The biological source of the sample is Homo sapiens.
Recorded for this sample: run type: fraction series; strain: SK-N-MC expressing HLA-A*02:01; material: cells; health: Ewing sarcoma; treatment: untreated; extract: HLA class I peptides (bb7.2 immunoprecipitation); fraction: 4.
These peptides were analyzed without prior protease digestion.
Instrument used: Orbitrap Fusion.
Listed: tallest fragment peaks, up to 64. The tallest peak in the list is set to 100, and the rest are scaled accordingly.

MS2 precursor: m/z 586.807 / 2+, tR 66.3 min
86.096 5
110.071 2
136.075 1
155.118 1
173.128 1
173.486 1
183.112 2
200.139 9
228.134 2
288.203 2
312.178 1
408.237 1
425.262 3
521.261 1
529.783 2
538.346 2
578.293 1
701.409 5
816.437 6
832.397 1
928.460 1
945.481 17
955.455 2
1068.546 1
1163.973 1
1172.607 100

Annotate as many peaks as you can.
1172.607 precursor, 945.481 y7, 200.139 a2, 816.437 y6, 701.409 y5, 86.096 imm. L/I, 425.262 y3, 110.071 imm. H, 228.134 b2, 538.346 y4, 529.783 y8++, 288.203 y2, 408.237 y3-NH3, 136.075 imm. Y, 578.293 precursor-NH3++, 521.261 b8++, 928.460 y7-NH3

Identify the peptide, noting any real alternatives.
NIEDYIHRI, 0.99